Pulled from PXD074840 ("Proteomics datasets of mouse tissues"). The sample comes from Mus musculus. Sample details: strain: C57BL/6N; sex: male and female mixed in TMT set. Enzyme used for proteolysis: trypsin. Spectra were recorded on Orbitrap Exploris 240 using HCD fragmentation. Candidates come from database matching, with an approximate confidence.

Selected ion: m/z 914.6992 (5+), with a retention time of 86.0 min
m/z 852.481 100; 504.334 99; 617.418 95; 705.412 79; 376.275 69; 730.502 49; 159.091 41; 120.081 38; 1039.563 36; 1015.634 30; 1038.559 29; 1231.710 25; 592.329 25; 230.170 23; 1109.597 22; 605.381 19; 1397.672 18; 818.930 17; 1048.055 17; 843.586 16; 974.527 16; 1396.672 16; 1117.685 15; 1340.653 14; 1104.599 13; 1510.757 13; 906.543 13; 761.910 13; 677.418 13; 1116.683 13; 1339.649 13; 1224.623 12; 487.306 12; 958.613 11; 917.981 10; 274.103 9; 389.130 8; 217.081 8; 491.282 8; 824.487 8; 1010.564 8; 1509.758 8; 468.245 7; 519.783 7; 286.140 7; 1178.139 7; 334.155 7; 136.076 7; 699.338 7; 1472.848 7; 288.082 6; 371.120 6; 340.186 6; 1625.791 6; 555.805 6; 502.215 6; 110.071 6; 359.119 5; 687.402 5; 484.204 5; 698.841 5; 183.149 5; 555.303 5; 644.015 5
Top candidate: [+229.1629]-DSEDVYNLK[+229.1629]NPTLFIFAENDTVIPLEQVSTLTQK[+229.1629] (confidence 0.90)
Chemical formula: C198[13C]12H333N44[15N]3O65; Monoisotopic mass: 4568.4510 Da; Mass error: +1.9 ppm; Share of listed intensity explained: 32%; Protein: Carboxymethylenebutenolidase homolog (Cmbl, Q8R1G2); Residues the ladder does not order: D1-K9, P11-T12, A17-I23, P24-V28, S29-L31
What each peak is:
  120.081 imm F
  136.076 imm Y
  230.170 whole tag
  340.186 int(PLE)
  359.119 int(END)
  376.275 y1
  468.245 int(PLEQ)
  487.306 y2-NH3
  504.334 y2
  605.381 y3
  761.910 b9^2
  818.930 b10^2
  906.543 y6
  917.981 b12^2
  974.527 b13^2
  1048.055 b14^2
  1104.599 b15^2
  1178.139 b16^2
  1472.848 y11